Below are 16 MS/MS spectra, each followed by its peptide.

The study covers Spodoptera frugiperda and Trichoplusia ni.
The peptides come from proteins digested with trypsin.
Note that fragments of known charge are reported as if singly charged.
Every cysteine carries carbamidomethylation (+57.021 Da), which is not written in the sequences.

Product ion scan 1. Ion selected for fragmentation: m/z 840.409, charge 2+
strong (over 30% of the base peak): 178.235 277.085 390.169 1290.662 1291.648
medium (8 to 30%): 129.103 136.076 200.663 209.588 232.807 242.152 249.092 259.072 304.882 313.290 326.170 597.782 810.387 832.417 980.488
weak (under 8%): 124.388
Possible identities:
1. M[Oxidation]EIPNVGIYEGQWK 0.90
Modified residues: oxidation on M1
Molecular formula: C76H114N18O23S
Order taken from the database: M1-E2, P4-V6, G7-I8, Y9-K14
Annotated peaks:
810.387 → y6
980.488 → y8 +GI
1290.662 → y11 +PNV
277.085 → b2 +M[Oxidation]E
390.169 → b3 +I
129.103 → y1-H2O
259.072 → b2-H2O
249.092 → a2
136.076 → immonium Y

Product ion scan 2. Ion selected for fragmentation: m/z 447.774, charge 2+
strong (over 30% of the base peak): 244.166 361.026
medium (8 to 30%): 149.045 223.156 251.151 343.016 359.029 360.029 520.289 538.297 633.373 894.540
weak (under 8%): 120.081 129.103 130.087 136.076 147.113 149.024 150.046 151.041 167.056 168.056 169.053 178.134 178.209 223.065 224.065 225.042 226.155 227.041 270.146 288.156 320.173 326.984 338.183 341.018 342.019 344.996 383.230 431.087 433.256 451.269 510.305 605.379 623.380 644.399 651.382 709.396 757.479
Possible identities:
1. HISLSIPK 0.99
Modified residues: none
Molecular formula: C41H71N11O11
Order taken from the database: none
Annotated peaks:
147.113 → y1 +K
244.166 → y2 +P
644.399 → y6
757.479 → y7 +I
251.151 → b2 +HI
338.183 → b3 +S
451.269 → b4 +L
538.297 → b5 +S
651.382 → b6 +I
129.103 → y1-H2O
130.087 → y1-NH3
226.155 → y2-H2O
320.173 → b3-H2O
433.256 → b4-H2O
520.289 → b5-H2O
633.373 → b6-H2O
223.156 → a2
510.305 → a5
894.540 → prec
270.146 → internal SLS-H2O
288.156 → internal SLS

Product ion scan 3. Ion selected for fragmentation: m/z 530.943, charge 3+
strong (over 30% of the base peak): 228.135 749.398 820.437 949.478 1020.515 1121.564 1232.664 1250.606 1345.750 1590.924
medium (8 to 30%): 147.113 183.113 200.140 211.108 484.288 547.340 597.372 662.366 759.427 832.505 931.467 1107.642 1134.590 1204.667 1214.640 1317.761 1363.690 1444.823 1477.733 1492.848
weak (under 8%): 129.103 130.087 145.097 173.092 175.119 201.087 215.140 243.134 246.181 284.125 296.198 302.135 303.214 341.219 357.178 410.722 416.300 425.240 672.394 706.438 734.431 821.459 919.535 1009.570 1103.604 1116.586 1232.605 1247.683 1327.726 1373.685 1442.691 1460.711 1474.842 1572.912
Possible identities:
1. INLETAEASDMIKR 0.99
Modified residues: none
Molecular formula: C66H115N19O24S
Order taken from the database: none
Annotated peaks:
175.119 → y1 +R
303.214 → y2 +K
416.300 → y3 +I
547.340 → y4 +M
662.366 → y5 +D
749.398 → y6 +S
820.437 → y7 +A
410.722 → y7^2
949.478 → y8 +E
1020.515 → y9 +A
1121.564 → y10 +T
1250.606 → y11 +E
1363.690 → y12 +L
1477.733 → y13 +N
228.135 → b2 +IN
341.219 → b3 +L
931.467 → y8-H2O
1232.605 → y11-H2O
1460.711 → y13-NH3
211.108 → b2-NH3
200.140 → a2
145.097 → internal TA-CO
173.092 → internal TA
201.087 → internal AE
215.140 → internal LE-CO
243.134 → internal LE
284.125 → internal ETA-H2O
302.135 → internal ETA
357.178 → internal NLE

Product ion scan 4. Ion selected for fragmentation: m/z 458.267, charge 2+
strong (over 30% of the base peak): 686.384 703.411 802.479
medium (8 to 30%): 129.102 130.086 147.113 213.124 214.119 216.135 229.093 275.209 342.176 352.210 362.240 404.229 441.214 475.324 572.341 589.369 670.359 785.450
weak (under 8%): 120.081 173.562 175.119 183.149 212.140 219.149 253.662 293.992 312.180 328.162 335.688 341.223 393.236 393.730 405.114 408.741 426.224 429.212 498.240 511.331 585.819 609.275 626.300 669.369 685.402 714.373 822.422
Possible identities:
1. [Acetyl]-AVNNISKK 0.99
Modified residues: acetylation on the N-terminus
Molecular formula: C39H70N12O13
Order taken from the database: none
Annotated peaks:
147.113 → y1 +K
275.209 → y2 +K
362.240 → y3 +S
475.324 → y4 +I
589.369 → y5 +N
703.411 → y6 +N
352.210 → y6^2
802.479 → y7 +V
213.124 → b2 +[Acetyl]-AV
441.214 → b4 +NN
129.102 → y1-H2O
130.086 → y1-NH3
572.341 → y5-NH3
685.402 → y6-H2O
686.384 → y6-NH3
785.450 → y7-NH3
214.119 → internal VN
216.135 → internal SK
229.093 → internal NN
328.162 → internal VNN
342.176 → internal NNI
429.212 → internal NNIS

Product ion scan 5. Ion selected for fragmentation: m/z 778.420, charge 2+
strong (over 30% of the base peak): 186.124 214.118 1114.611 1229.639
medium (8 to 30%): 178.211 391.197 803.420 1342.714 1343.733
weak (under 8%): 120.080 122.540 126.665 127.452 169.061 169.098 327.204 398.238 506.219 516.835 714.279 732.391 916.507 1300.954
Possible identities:
1. NVIDPTLALLDSER 0.99
Modified residues: none
Molecular formula: C67H114N18O24
Order taken from the database: N1-V2, P5-T6, S12-R14
Annotated peaks:
391.197 → y3 +SER
506.219 → y4 +D
732.391 → y6 +LL
803.420 → y7 +A
916.507 → y8 +L
1114.611 → y10 +PT
1229.639 → y11 +D
1342.714 → y12 +I
214.118 → b2 +NV
327.204 → b3 +I
186.124 → a2

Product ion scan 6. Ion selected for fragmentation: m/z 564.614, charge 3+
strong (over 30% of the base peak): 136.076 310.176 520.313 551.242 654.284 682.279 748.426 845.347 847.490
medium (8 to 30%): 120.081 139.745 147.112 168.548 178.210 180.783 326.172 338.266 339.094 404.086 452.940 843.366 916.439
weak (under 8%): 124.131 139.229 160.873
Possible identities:
1. RSFCMYVLDPIYK 0.99
Modified residues: only the fixed ones
Molecular formula: C78H118N18O20S2
Order taken from the database: R1-C4, L8-D9, P10-I11
Annotated peaks:
147.112 → y1 +K
310.176 → y2 +Y
520.313 → y4 +PI
748.426 → y6 +LD
847.490 → y7 +V
551.242 → b4
682.279 → b5 +M
845.347 → b6 +Y
654.284 → a5
326.172 → internal LDP
120.081 → immonium F
136.076 → immonium Y

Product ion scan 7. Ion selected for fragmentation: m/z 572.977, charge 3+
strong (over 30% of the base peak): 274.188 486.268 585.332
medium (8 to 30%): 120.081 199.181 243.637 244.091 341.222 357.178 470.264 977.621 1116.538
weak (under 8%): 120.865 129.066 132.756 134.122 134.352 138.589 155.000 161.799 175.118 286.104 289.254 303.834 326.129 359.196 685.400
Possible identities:
1. LINEIFSDTVVPDVR 0.90
Modified residues: none
Molecular formula: C77H125N19O25
Order taken from the database: L1-N3, I5-V10, P12-D13
Annotated peaks:
175.118 → y1 +R
274.188 → y2 +V
486.268 → y4 +PD
243.637 → y4^2
585.332 → y5 +V
341.222 → b3 +LIN
470.264 → b4 +E
199.181 → a2
244.091 → internal NE
357.178 → internal INE
120.081 → immonium F

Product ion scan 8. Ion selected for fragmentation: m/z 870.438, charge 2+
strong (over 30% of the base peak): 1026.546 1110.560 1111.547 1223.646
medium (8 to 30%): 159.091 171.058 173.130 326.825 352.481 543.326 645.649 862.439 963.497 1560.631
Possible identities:
1. TTGAWIFTGGTNTGVTR 0.90
Modified residues: none
Molecular formula: C76H118N22O25
Order taken from the database: T1-W5, G9-R17
Annotated peaks:
862.439 → y9
963.497 → y10 +T
1110.560 → y11 +F
1223.646 → y12 +I
159.091 → immonium W

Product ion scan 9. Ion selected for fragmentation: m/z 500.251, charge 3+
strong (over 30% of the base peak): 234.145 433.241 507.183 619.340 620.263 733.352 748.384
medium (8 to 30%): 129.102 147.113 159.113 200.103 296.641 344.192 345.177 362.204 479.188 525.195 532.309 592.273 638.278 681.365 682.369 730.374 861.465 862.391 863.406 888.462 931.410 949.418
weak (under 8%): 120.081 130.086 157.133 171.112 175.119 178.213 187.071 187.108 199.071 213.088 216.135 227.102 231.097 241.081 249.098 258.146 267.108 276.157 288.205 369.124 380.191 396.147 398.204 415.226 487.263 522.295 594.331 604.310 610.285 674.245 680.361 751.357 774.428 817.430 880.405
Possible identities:
1. EEEHILESVAQSK 0.99
Modified residues: none
Molecular formula: C63H103N17O25
Order taken from the database: E1-H4
Annotated peaks:
147.113 → y1 +K
234.145 → y2 +S
362.204 → y3 +Q
433.241 → y4 +A
532.309 → y5 +V
619.340 → y6 +S
748.384 → y7 +E
861.465 → y8 +L
525.195 → b4
638.278 → b5 +I
751.357 → b6 +L
880.405 → b7 +E
129.102 → y1-H2O
130.086 → y1-NH3
216.135 → y2-H2O
344.192 → y3-H2O
345.177 → y3-NH3
415.226 → y4-H2O
258.146 → y5-NH3^2
730.374 → y7-H2O
241.081 → b2-H2O
507.183 → b4-H2O
620.263 → b5-H2O
733.352 → b6-H2O
862.391 → b7-H2O
949.418 → b8-H2O
231.097 → a2
610.285 → a5
159.113 → internal SV-CO
171.112 → internal VA
187.108 → internal SV
200.103 → internal AQ
249.098 → internal EH-H2O
267.108 → internal EH
380.191 → internal EHI

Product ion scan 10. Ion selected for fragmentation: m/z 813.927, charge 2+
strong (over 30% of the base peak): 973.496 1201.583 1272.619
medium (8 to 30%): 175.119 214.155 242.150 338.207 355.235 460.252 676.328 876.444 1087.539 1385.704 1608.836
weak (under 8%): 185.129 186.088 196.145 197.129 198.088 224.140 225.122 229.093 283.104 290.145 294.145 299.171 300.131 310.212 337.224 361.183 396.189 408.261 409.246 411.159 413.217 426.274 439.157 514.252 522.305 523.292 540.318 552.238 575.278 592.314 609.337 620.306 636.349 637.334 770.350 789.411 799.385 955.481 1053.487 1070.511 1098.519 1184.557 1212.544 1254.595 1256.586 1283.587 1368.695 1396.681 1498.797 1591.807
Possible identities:
1. QLLANNPSLTDVADR 0.99
Modified residues: none
Molecular formula: C68H115N21O25
Order taken from the database: none
Annotated peaks:
175.119 → y1 +R
290.145 → y2 +D
361.183 → y3 +A
460.252 → y4 +V
575.278 → y5 +D
676.328 → y6 +T
789.411 → y7 +L
876.444 → y8 +S
973.496 → y9 +P
1087.539 → y10 +N
1201.583 → y11 +N
1272.619 → y12 +A
1385.704 → y13 +L
1498.797 → y14 +L
242.150 → b2 +QL
355.235 → b3 +L
426.274 → b4 +A
540.318 → b5 +N
955.481 → y9-H2O
1070.511 → y10-NH3
1184.557 → y11-NH3
224.140 → b2-H2O
225.122 → b2-NH3
337.224 → b3-H2O
338.207 → b3-NH3
408.261 → b4-H2O
409.246 → b4-NH3
522.305 → b5-H2O
523.292 → b5-NH3
636.349 → b6-H2O
637.334 → b6-NH3
214.155 → a2
185.129 → internal LA
186.088 → internal AN
229.093 → internal NN
299.171 → internal LAN
300.131 → internal ANN
413.217 → internal LANN
514.252 → internal PSLTD

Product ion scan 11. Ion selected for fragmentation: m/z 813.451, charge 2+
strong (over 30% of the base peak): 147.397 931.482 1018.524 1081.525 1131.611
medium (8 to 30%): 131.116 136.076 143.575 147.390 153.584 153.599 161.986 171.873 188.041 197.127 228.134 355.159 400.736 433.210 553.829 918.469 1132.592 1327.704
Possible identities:
1. IGGAPVLSSPDLQMLK 0.90
Modified residues: none
Molecular formula: C72H124N18O22S
Order taken from the database: I1-G3, P5-V6, S9-K16
Annotated peaks:
931.482 → y8
1018.524 → y9 +S
1131.611 → y10 +L
1327.704 → y12 +PV
228.134 → b3 +IGG

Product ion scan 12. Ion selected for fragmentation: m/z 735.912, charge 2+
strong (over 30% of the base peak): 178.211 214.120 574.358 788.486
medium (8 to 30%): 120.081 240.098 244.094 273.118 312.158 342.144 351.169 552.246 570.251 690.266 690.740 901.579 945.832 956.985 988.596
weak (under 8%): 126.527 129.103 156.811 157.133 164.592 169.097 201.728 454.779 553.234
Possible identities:
1. [Gln->pyro-Glu]-QVTGNSITITNLVK 0.90
Modified residues: cyclisation to pyroglutamate on the N-terminus
Molecular formula: C64H111N17O22
Order taken from the database: Q1-T3, G4-N5, T8-I9, T10-K14
Annotated peaks:
574.358 → y5
788.486 → y7 +TI
901.579 → y8 +I
988.596 → y9 +S
312.158 → b3 +[Gln->pyro-Glu]-QVT
570.251 → b6 +GNS
129.103 → y1-H2O
351.169 → b4-H2O
552.246 → b6-H2O
553.234 → b6-NH3
273.118 → internal TGN

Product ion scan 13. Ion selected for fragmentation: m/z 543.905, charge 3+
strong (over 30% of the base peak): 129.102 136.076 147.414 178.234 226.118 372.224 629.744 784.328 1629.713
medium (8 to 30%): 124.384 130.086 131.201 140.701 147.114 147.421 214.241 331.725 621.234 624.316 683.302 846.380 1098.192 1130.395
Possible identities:
1. KDEFYYCHDPQK 0.90
Modified residues: only the fixed ones
Molecular formula: C73H100N18O23S
Order taken from the database: K1-Y5, H8-D9, P10-Q11
Annotated peaks:
147.114 → y1 +K
372.224 → y3 +PQ
624.316 → y5 +HD
784.328 → y6 +C
683.302 → b5
846.380 → b6 +Y
629.744 → b9^2 +CHD
129.102 → y1-H2O
130.086 → y1-NH3
226.118 → b2-H2O
621.234 → b9-NH3^2
136.076 → immonium Y

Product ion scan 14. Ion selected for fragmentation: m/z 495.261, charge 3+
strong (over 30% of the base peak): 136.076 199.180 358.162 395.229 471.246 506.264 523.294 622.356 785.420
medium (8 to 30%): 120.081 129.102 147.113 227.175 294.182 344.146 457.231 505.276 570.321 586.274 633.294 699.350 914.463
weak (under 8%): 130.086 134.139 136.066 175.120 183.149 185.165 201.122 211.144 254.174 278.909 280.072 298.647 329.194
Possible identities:
1. ILEDVEYVQTFK 0.99
Modified residues: none
Molecular formula: C69H106N14O22
Order taken from the database: E3-D4
Annotated peaks:
147.113 → y1 +K
294.182 → y2 +F
395.229 → y3 +T
523.294 → y4 +Q
622.356 → y5 +V
785.420 → y6 +Y
914.463 → y7 +E
227.175 → b2 +IL
471.246 → b4 +ED
570.321 → b5 +V
699.350 → b6 +E
129.102 → y1-H2O
130.086 → y1-NH3
505.276 → y4-H2O
506.264 → y4-NH3
199.180 → a2
344.146 → internal EDV
358.162 → internal LED
457.231 → internal LEDV
120.081 → immonium F
136.076 → immonium Y

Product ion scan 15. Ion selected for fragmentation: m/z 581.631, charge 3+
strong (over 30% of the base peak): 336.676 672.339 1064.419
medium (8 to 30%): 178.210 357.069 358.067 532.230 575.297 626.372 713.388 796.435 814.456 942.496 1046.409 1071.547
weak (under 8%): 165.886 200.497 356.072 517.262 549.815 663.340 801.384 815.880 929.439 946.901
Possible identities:
1. VREQLSTQEPQNTGR 0.90
Modified residues: none
Molecular formula: C70H119N25O27
Order taken from the database: V1-L5, Q11-R15
Annotated peaks:
575.297 → y5
672.339 → y6 +P
336.676 → y6^2
801.384 → y7 +E
929.439 → y8 +Q
626.372 → b5
713.388 → b6 +S
814.456 → b7 +T
942.496 → b8 +Q
1071.547 → b9 +E
796.435 → b7-H2O

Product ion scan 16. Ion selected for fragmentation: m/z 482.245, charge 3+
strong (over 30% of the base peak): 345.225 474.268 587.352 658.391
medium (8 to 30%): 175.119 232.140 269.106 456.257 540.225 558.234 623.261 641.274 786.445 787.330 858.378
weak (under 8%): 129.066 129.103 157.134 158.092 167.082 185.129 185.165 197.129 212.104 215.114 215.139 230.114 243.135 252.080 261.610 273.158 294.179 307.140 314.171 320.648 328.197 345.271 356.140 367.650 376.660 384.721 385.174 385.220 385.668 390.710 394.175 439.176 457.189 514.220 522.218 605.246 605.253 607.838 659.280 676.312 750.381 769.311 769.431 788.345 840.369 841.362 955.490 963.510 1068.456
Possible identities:
1. MHSTTTQAIEIGR 0.99
Modified residues: none
Molecular formula: C59H101N19O21S
Order taken from the database: M1-H2
Annotated peaks:
175.119 → y1 +R
232.140 → y2 +G
345.225 → y3 +I
474.268 → y4 +E
587.352 → y5 +I
294.179 → y5^2
658.391 → y6 +A
786.445 → y7 +Q
269.106 → b2 +MH
356.140 → b3 +S
457.189 → b4 +T
558.234 → b5 +T
659.280 → b6 +T
394.175 → b7^2 +Q
858.378 → b8 +A
158.092 → y1-NH3
215.114 → y2-NH3
328.197 → y3-NH3
456.257 → y4-H2O
769.431 → y7-NH3
384.721 → y7-H2O^2
439.176 → b4-H2O
540.225 → b5-H2O
641.274 → b6-H2O
385.174 → b7-H2O^2
840.369 → b8-H2O
841.362 → b8-NH3
157.134 → internal AI-CO
185.129 → internal AI
212.104 → internal TQ-H2O
215.139 → internal IE-CO
230.114 → internal TQ
243.135 → internal IE
314.171 → internal AIE